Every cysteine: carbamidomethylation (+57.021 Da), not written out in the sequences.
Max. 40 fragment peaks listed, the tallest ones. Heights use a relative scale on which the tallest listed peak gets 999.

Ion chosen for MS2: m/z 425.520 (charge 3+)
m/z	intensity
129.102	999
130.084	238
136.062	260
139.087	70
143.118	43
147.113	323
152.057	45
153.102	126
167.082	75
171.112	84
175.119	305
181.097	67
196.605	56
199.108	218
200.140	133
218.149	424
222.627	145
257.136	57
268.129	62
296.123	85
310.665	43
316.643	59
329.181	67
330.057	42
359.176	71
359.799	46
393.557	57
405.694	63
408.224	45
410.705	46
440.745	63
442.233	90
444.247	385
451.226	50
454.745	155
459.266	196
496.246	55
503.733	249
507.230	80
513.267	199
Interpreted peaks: 129.102: y1-H2O; 218.149: y2; 444.247: y4; 147.113: y1; 130.084: y1-NH3; 199.108: b2; 513.267: y5-H3PO4; 222.627: y4^2; 200.140: y2-H2O; 171.112: a2; 329.181: y3-H2O; 181.097: b2-H2O; 405.694: y7^2; 268.129: b3-H3PO4; 257.136: y5-H3PO4^2
Possible identities:
  TPS(ph)VAKS(ph)PEAK (50%)
  T(ph)PSVAKS(ph)PEAK (45%)
Protein: Ena/VASP-like protein (EVL, Q9UI08)
Residues: 343-353
Taxon: Homo sapiens

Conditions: The sample under study is from Homo sapiens. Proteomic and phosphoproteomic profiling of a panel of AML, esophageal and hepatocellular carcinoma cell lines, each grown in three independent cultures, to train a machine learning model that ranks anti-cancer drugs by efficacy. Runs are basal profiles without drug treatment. Recorded for this sample: material: cancer cell line. The proteins had been digested by trypsin. Spectra were acquired on Q Exactive Plus.